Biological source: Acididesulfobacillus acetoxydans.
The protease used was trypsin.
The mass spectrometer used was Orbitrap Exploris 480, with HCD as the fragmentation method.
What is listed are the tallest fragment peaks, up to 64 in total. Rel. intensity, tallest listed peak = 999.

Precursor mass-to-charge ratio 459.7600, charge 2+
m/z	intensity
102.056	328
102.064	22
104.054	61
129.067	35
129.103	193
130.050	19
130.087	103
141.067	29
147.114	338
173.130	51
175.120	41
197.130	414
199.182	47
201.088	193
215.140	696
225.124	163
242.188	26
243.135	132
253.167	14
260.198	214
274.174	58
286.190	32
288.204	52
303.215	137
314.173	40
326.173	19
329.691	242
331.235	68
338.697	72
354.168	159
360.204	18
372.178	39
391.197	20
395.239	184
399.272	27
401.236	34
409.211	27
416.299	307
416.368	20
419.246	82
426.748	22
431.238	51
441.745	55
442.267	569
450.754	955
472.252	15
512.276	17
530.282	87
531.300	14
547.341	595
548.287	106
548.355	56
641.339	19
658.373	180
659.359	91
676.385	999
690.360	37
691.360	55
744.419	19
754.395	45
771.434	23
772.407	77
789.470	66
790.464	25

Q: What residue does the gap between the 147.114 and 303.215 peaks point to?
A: Observed difference: 156.101. Matching residue: arginine (R). Residue mass: 156.101.

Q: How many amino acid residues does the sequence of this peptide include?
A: A total of 7 residues.

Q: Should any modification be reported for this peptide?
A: No reportable modification.

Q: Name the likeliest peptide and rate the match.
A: ELEMLRK
Probability correct: 0.99
Alternatives: none found

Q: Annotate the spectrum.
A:
- 147.114: y1 +K
- 303.215: y2 +R
- 416.299: y3 +L
- 547.341: y4 +M
- 274.174: y4^2
- 676.385: y5 +E
- 338.697: y5^2
- 789.470: y6 +L
- 395.239: y6^2
- 243.135: b2 +EL
- 372.178: b3 +E
- 772.407: b6 +MLR
- 129.103: y1-18
- 130.087: y1-17
- 286.190: y2-17
- 399.272: y3-17
- 658.373: y5-18
- 659.359: y5-17
- 329.691: y5-18^2
- 225.124: b2-18
- 354.168: b3-18
- 754.395: b6-18
- 102.056: a1
- 215.140: a2
- 450.754: p-18^2
- 401.236: internal MLR
- 530.282: internal EMLR
- 104.054: M immonium

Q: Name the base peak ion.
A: The signal at m/z 676.385 is annotated y5: the last 5 residues (EMLRK), charge 1+.

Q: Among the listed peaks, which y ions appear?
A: y1, y2, y3, y4, y5 and y6.

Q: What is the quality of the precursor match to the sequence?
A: Since the calculated m/z is 459.7575, the error works out to +5.4 ppm.